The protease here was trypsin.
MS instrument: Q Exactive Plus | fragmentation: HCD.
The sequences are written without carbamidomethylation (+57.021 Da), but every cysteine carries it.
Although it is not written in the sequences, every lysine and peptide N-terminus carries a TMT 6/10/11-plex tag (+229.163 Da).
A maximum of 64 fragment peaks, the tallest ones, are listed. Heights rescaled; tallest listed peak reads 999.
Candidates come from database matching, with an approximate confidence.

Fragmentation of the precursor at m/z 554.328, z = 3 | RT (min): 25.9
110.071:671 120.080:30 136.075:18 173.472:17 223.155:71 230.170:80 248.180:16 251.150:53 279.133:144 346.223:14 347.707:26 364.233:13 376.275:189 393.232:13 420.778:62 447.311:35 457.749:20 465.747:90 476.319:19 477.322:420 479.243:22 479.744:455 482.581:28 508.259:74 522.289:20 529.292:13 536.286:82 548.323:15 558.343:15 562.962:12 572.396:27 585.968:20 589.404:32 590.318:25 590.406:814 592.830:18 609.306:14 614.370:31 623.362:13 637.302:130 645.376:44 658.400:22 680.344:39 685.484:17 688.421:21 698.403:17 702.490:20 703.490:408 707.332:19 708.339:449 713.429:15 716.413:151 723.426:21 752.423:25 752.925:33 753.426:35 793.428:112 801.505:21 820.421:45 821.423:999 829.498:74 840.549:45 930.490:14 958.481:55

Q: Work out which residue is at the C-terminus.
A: Lysine, K.

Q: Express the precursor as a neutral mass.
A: 1659.962 Da, the result of (m/z minus 1.00728) times 3.

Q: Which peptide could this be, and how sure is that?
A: YDEALHILTK (0.99)

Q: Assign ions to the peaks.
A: {"376.275": "y1+ +K", "477.322": "y2+ +T", "590.406": "y3+ +L", "703.490": "y4+ +I", "840.549": "y5+ +H", "420.778": "y5++", "393.232": "b1+ +Y", "508.259": "b2+ +D", "637.302": "b3+ +E", "708.339": "b4+ +A", "821.423": "b5+ +L", "958.481": "b6+ +H", "479.744": "b6++", "536.286": "b7++ +I", "592.830": "b8++ +L", "572.396": "y3-H2O+", "685.484": "y4-H2O+", "609.306": "a3+", "680.344": "a4+", "793.428": "a5+", "930.490": "a6+", "548.323": "precursor-H2O+++", "223.155": "internal LH-CO", "251.150": "internal LH", "364.233": "internal LHI", "110.071": "immonium H", "136.075": "immonium Y", "230.170": "tag ion"}

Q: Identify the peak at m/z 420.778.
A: The peak at m/z 420.778 is assigned to y5++, which represents the last 5 residues (HILTK), charge 2+.

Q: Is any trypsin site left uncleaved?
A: Missed cleavages: none.